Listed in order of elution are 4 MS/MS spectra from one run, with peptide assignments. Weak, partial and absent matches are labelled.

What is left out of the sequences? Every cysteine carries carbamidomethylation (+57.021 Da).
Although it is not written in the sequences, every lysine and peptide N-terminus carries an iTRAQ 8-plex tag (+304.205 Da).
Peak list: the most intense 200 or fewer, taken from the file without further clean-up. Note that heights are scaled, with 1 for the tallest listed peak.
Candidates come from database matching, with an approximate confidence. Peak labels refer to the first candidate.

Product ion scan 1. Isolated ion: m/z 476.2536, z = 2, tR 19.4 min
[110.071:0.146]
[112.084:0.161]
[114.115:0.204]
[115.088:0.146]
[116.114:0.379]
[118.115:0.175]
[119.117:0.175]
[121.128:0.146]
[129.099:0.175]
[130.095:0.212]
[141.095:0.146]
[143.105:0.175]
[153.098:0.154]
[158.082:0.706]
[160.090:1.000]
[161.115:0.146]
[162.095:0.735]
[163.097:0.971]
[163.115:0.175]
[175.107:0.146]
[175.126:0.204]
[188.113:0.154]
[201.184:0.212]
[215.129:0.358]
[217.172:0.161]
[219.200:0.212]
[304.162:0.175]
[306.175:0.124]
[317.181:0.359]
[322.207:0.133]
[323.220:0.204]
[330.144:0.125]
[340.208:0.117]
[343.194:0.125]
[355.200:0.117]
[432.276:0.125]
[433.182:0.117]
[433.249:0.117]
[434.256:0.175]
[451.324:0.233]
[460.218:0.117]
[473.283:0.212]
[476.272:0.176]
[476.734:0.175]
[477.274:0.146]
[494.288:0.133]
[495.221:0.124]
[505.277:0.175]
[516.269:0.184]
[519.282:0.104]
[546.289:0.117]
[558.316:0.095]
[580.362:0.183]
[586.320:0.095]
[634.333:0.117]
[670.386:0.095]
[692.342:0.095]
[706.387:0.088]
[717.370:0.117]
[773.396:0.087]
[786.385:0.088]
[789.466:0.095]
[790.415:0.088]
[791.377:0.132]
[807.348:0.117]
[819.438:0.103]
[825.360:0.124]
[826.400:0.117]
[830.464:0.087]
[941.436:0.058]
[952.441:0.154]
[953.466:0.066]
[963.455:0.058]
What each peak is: none
First choice: no reliable match

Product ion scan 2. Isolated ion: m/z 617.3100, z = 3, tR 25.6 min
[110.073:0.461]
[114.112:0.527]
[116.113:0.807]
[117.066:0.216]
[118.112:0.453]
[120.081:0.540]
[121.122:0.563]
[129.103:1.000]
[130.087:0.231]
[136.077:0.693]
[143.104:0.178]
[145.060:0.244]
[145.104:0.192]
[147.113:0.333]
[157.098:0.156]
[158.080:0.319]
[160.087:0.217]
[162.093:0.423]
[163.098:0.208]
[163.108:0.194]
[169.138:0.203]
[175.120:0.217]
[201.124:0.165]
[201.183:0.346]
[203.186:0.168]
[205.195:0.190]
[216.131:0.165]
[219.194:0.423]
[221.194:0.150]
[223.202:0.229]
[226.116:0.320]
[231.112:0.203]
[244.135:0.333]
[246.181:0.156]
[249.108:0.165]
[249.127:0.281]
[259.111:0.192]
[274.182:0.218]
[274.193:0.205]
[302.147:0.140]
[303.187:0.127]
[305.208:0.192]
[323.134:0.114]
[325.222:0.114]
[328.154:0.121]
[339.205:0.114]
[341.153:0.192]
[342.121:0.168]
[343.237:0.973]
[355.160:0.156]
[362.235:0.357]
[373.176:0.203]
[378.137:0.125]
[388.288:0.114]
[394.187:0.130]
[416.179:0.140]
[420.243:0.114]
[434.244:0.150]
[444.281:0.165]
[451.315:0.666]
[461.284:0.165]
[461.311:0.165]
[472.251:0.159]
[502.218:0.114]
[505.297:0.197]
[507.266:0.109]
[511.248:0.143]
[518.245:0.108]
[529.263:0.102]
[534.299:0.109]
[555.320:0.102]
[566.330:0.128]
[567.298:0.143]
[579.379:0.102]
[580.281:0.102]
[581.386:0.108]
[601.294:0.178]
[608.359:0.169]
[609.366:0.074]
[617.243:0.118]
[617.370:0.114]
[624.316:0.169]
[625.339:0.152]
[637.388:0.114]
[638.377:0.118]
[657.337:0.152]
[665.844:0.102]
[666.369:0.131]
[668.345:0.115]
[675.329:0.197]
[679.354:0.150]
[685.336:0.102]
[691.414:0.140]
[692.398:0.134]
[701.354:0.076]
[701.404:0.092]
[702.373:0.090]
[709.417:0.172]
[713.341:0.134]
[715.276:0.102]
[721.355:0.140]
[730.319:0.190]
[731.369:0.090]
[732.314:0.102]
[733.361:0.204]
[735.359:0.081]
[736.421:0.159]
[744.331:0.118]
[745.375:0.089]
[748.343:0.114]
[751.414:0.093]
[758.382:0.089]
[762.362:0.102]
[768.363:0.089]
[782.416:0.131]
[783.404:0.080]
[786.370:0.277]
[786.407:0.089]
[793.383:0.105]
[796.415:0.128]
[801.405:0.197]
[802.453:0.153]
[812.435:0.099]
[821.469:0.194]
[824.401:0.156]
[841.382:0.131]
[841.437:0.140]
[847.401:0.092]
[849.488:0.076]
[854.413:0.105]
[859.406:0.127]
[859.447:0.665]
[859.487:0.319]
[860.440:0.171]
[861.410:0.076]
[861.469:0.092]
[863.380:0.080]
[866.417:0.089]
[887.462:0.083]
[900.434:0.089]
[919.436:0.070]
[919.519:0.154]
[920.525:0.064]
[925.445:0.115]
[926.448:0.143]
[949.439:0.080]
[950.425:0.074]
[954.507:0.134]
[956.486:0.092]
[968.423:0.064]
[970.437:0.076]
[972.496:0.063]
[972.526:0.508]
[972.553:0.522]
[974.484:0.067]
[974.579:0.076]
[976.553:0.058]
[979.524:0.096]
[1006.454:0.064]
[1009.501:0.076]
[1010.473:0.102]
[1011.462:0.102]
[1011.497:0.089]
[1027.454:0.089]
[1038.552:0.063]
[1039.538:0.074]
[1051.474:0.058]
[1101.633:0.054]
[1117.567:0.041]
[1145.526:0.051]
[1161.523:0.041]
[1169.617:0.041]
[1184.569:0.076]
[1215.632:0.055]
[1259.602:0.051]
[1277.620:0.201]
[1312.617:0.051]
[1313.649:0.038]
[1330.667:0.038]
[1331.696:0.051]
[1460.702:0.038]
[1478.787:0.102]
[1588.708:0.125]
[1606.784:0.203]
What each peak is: none
First choice: none found

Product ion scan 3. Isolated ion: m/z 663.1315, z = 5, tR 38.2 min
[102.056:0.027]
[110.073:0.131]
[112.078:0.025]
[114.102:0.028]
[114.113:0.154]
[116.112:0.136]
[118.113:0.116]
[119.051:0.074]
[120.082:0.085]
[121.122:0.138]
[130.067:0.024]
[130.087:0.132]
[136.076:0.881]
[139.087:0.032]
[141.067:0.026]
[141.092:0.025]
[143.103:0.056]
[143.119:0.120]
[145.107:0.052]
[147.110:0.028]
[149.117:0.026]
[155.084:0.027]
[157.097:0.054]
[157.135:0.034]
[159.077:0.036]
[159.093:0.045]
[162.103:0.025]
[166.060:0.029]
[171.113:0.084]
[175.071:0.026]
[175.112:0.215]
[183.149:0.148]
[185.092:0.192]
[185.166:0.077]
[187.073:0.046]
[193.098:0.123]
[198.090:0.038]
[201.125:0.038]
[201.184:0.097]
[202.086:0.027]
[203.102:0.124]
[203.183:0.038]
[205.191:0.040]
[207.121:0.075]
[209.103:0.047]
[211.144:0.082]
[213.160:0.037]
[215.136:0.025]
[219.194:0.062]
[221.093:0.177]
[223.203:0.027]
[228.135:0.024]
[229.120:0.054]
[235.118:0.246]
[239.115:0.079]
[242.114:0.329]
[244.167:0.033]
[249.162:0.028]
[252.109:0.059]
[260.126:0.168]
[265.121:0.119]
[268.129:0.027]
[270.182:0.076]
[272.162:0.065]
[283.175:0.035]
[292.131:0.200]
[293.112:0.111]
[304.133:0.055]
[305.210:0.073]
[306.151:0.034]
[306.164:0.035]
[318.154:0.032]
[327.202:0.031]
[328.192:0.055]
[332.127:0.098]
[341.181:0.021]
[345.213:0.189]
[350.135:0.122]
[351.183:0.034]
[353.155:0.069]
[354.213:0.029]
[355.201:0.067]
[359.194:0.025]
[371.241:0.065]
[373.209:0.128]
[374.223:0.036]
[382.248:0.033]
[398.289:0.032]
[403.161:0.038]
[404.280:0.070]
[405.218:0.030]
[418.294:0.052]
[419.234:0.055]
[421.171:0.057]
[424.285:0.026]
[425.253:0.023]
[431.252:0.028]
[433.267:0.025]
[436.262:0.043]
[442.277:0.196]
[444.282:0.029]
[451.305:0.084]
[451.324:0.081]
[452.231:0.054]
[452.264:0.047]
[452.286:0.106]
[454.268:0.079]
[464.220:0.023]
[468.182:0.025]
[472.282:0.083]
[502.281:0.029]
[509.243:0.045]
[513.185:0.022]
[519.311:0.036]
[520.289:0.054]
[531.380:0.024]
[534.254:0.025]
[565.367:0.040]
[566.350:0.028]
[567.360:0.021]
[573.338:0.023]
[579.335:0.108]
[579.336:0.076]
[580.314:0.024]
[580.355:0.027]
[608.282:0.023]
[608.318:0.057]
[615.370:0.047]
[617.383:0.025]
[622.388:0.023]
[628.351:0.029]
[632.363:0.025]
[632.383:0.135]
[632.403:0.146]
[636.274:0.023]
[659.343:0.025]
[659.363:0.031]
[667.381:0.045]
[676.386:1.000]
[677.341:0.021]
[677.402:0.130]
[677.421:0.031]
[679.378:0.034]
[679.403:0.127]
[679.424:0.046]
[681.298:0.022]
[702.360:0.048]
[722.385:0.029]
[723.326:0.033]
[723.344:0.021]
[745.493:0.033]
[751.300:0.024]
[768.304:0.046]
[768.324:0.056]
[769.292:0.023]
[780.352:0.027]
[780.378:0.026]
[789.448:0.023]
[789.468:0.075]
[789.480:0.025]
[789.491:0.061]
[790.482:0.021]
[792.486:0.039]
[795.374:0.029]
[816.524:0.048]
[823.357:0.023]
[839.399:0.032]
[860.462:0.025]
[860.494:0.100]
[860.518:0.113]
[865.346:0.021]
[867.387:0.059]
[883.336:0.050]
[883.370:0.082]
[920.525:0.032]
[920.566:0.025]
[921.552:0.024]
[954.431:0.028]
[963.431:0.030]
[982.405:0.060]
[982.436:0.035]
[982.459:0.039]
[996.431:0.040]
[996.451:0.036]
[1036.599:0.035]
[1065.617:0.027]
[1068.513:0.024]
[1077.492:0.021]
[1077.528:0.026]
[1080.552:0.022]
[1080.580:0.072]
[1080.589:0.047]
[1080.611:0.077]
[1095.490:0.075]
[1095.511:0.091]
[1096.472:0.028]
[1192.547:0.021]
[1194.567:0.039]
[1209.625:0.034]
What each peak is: none
First choice: unknown

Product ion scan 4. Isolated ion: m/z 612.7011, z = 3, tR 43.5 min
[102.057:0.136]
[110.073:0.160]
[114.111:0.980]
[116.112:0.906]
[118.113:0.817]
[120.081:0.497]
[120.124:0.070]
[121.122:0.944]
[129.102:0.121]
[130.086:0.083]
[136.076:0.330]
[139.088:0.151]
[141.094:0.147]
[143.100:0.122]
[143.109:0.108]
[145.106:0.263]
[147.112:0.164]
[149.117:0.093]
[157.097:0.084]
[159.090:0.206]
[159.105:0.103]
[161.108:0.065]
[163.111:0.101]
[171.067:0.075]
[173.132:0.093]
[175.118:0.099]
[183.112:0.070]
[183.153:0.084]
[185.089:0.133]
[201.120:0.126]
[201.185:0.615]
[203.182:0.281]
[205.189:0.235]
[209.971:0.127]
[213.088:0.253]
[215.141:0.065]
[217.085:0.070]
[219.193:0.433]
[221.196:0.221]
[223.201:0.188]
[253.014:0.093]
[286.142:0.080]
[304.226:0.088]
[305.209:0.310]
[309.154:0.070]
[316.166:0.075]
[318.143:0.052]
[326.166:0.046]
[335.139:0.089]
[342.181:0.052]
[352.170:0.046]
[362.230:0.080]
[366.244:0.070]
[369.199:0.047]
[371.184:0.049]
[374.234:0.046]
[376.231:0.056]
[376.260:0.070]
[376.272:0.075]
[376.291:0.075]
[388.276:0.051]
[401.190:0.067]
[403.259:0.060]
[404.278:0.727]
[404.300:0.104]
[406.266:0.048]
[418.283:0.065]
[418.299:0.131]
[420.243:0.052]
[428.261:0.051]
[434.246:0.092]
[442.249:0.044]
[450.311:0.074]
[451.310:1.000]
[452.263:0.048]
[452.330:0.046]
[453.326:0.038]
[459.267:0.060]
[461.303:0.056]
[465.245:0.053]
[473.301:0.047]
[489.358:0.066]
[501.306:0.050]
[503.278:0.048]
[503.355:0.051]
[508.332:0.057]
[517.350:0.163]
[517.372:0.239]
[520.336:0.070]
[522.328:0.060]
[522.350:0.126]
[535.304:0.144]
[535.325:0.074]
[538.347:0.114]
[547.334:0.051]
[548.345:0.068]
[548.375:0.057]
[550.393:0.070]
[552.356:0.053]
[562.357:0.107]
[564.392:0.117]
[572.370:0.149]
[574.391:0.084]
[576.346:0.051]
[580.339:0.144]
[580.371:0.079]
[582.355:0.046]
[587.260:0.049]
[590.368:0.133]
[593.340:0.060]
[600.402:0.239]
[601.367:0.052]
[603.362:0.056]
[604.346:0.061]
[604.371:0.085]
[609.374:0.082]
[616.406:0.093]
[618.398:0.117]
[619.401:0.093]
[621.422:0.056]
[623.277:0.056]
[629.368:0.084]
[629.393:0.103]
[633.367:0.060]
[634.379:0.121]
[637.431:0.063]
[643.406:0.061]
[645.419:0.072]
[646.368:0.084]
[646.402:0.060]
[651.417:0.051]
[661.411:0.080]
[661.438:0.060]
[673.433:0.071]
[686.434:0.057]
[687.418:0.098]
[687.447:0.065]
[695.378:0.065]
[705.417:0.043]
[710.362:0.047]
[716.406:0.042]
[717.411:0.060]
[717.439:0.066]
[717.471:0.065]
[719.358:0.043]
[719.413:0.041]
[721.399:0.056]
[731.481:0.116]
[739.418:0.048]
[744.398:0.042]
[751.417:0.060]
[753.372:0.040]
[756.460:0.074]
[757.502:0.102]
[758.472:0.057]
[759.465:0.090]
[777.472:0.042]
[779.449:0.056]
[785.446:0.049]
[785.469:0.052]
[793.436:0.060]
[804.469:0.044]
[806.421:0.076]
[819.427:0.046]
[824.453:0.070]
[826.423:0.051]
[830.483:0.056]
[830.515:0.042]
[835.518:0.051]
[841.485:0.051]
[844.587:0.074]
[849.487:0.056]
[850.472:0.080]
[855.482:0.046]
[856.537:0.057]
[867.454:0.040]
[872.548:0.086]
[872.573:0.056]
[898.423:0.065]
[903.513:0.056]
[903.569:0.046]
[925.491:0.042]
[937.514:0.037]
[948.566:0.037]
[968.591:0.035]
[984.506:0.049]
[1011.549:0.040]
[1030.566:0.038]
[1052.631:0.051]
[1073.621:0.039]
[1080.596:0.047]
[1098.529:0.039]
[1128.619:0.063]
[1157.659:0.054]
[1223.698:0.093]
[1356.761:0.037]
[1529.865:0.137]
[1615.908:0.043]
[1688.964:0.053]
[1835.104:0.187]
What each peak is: none
First choice: unknown

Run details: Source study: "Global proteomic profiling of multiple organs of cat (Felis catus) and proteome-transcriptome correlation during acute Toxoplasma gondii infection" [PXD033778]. The sample was taken from Felis catus. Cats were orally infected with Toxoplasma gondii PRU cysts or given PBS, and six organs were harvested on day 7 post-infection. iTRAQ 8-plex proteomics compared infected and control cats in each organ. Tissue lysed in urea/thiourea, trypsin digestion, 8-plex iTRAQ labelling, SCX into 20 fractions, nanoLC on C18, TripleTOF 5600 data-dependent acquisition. Recorded for this sample: time: 7 days post-infection. Digested with trypsin. Note that the instrument was TripleTOF 5600.